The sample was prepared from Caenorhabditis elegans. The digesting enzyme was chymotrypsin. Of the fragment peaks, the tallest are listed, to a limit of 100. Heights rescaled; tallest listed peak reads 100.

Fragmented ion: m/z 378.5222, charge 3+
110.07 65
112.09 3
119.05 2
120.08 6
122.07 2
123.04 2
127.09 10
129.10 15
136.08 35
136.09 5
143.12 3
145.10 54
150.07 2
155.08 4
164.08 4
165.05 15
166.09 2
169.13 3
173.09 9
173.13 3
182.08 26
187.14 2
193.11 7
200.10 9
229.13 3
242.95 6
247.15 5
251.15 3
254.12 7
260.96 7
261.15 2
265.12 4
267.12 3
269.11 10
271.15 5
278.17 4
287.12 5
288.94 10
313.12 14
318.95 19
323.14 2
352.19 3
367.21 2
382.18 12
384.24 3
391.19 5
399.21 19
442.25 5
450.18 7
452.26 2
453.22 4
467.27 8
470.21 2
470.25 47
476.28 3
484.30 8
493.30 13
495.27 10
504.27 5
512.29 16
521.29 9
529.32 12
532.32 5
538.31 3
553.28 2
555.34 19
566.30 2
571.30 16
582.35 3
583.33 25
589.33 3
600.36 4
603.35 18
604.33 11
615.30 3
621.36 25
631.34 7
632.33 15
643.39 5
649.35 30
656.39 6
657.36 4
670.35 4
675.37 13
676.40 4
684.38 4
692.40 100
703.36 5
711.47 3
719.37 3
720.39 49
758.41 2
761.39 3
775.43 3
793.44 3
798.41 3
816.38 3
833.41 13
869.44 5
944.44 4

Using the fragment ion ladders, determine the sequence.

Given a precursor m/z of 378.5222 and a charge of 3+, the neutral mass equals 1132.545 Da.

y ladder (C-terminus first), start = water + proton (19.018):
y1 182.08: +163.06 = Y
y2 313.12: +131.04 = M
y3 450.18: +137.06 = H
y5 719.37: +269.19 = a gap that could be L/I + R
y6 833.41: +114.04 = N
Delta mass, final y ion to intact peptide (MH+): 300.14 = a gap that could be H + Y, or N + W

In the b series, reading runs from the N-terminus and begins at a proton (1.007):
b2 173.09: +172.08 = a gap that could be A + T
b ion 571.30: +398.21 = a gap (residues unknown)
b ion 684.38: +113.08 = L/I
Remainder from the last b ion to MH+ minus water: 431.16 = a gap (residues unknown)

Across the two ladders, b 173.09 to the complement of y 833.41: 128.06 = Q
Across the two ladders, b 571.30 to the complement of y 719.37: 156.11 = R

What the steps support is [gap 172.08]QNRLHMY; they leave the rest open. Any L could be I.

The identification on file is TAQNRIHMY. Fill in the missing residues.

The gap of 172.08 is TA, calculated 172.085.
Whole peptide: calculated 1132.545 Da, measured 1132.545.

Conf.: confident
Ions assigned:
imm H: 110.07
imm R-NH3: 112.09
imm Y: 136.08
a2: 145.10
b2-H2O: 155.08
b2: 173.09
y1: 182.08
y2: 313.12
int. NRI: 384.24
int. QNR: 399.21
y3: 450.18
int. AQNR: 470.25
int. QNRI: 512.29
int. NRIH: 521.29
b5-H2O: 553.28
b5: 571.30
a6: 656.39
b6: 684.38
y5: 719.37
y6-NH3: 816.38
y6: 833.41
y7-NH3: 944.44